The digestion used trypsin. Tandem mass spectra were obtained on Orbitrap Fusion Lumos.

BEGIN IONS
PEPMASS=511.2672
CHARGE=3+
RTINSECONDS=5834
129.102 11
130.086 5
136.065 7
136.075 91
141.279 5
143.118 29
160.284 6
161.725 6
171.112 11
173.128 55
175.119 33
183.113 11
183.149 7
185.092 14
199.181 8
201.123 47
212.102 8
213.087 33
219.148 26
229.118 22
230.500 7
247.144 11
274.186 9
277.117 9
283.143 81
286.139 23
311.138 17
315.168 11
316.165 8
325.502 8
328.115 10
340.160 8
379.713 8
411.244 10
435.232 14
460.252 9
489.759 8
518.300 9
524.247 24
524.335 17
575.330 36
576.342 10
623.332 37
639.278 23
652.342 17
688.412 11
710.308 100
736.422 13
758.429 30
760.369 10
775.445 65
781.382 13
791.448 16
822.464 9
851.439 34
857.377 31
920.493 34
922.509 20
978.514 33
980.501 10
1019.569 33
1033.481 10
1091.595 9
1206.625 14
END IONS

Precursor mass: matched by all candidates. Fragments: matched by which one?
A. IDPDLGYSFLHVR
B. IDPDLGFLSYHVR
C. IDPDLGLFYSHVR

Candidate A: IDPDLGYSFLHVR. b and y ion matches: 12 for A, 9 for B and 9 for C.

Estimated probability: 99%
Assigned peaks:
mz,ion
136.075,Imm-Y
175.119,y1
201.123,a2
229.118,b2
274.186,y2
286.139,internal DLG
328.115,internal DPD
379.713,y6^2+
411.244,y3
435.232,y11^3+
489.759,y8^2+
524.335,y4
652.342,y11^2+
758.429,y6
978.514,y8
1091.595,y9
1206.625,y10